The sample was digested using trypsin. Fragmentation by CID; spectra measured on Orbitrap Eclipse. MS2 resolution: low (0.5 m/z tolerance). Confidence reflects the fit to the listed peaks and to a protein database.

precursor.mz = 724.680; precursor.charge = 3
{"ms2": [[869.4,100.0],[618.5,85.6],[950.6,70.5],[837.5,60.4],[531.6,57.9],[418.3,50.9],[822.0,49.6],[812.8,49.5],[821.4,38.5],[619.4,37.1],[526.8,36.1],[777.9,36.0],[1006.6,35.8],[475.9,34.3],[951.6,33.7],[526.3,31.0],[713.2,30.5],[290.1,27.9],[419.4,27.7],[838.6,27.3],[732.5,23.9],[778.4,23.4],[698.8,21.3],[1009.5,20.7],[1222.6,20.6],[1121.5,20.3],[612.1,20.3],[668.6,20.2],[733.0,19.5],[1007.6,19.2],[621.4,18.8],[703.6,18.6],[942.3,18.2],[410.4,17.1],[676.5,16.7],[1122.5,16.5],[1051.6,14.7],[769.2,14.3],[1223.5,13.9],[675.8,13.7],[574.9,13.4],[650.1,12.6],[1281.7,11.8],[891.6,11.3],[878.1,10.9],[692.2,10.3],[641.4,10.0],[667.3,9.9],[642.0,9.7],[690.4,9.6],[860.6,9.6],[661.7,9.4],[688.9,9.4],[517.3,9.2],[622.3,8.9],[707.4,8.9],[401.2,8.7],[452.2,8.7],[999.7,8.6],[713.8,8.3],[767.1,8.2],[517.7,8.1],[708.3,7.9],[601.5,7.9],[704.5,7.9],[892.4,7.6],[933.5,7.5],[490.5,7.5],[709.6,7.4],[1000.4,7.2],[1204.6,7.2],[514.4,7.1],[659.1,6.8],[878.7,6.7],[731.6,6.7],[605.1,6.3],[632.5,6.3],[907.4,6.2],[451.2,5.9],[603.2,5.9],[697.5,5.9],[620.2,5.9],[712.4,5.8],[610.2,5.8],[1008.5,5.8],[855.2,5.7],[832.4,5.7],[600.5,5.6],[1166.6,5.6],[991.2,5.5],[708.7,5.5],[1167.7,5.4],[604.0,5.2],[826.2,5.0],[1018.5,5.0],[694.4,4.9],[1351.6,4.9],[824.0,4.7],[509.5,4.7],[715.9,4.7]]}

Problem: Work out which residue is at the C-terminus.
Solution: The residue is arginine (R).

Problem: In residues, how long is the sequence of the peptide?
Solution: The peptide has 16 residues.

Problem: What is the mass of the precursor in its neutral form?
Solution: Subtract 1.00728 from the m/z and multiply the result by 3: 2171.018 Da.

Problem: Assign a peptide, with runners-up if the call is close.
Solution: [TMTpro]-GQMSEITDDC[Carbamidomethyl]LSLQDR - 99%

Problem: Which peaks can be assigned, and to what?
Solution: {"618.5": "y5", "950.6": "b6", "837.5": "b5", "531.6": "y4", "418.3": "y3", "812.8": "b12-18^2", "821.4": "b12^2", "619.4": "y5 isotope", "777.9": "b11^2", "1006.6": "y8", "475.9": "b6^2", "951.6": "b6 isotope", "290.1": "y2", "838.6": "b5 isotope", "1222.6": "y10", "1121.5": "y9", "612.1": "y10^2", "668.6": "y11^2", "733.0": "y12^2", "1007.6": "y8 isotope", "621.4": "b3", "942.3": "b14^2", "1122.5": "y9 isotope", "1051.6": "b7", "1223.5": "y10 isotope", "574.9": "b8-18^2", "1281.7": "b9", "891.6": "y7", "878.1": "b13^2", "641.4": "b9^2", "690.4": "b4-18", "622.3": "b3 isotope", "999.7": "b15^2", "490.5": "b2", "1204.6": "y10-18", "514.4": "y4-17", "731.6": "y6", "632.5": "b9-18^2", "712.4": "b10-18^2", "600.5": "y5-18", "1166.6": "b8"}